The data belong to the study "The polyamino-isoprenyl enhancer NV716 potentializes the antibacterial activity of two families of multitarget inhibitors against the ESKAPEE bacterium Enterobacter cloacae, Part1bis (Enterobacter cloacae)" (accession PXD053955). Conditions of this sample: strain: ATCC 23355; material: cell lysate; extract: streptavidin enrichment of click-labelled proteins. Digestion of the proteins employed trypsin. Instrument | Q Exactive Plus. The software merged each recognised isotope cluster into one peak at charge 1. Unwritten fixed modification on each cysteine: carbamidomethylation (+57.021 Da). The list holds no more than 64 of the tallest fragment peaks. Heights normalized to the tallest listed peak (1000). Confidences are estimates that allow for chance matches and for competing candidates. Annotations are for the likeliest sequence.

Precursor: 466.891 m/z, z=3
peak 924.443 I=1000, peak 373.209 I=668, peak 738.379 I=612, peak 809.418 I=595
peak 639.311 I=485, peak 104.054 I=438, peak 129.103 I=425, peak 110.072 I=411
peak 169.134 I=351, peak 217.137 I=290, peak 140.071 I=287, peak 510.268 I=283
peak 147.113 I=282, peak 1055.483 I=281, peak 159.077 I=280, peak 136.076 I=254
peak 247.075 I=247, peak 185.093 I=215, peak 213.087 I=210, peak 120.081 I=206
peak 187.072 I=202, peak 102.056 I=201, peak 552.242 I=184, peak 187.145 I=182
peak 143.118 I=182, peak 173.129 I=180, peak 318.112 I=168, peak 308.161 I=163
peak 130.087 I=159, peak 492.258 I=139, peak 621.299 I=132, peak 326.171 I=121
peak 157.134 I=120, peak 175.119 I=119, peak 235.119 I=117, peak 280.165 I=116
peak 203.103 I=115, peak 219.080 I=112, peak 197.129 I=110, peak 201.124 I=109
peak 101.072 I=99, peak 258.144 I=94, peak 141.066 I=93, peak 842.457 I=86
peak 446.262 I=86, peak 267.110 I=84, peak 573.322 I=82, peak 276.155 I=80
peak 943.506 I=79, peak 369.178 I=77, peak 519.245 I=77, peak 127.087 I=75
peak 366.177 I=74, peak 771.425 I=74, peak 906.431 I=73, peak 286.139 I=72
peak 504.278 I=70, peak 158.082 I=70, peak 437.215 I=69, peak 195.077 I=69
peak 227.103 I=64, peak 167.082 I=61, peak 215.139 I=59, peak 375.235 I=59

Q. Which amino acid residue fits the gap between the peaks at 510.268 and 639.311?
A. The separation is 129.043, consistent with glutamate (E) at residue mass 129.043.

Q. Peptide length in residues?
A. The peptide has 12 residues.

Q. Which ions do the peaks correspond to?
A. a1 at 102.056, imm. M at 104.054, imm. H at 110.072, y1-18 at 129.103, y1-17 at 130.087, y1 at 147.113, int. DA-28 at 159.077, int. DA at 187.072, int. TL-28 at 187.145, int. TL-18 at 197.129, a2 at 203.103, b2-18 at 213.087, int. TL at 215.139, int. MD-28 at 219.080, int. PE at 227.103, int. HP at 235.119, int. MD at 247.075, y2-18 at 258.144, int. EH at 267.110, y2 at 276.155, int. DAV at 286.139, int. MDA at 318.112, b3-18 at 326.171, int. VEH at 366.177, y3 at 373.209, int. AVEH at 437.215, y4-18 at 492.258, y4 at 510.268, y9-18(2+) at 519.245, y5-18 at 621.299, y5 at 639.311, y6 at 738.379, y7 at 809.418, y8-18 at 906.431, y8 at 924.443, y9 at 1055.483

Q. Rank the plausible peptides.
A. ETLMDAVEHPEK (almost certain)

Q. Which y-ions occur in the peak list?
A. y1, y2, y3, y4, y5, y6, y7, y8 and y9.

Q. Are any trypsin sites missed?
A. None.

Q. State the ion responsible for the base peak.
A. The ion y8 gives the peak at m/z 924.443; it corresponds to the last 8 residues (DAVEHPEK), charge 1+.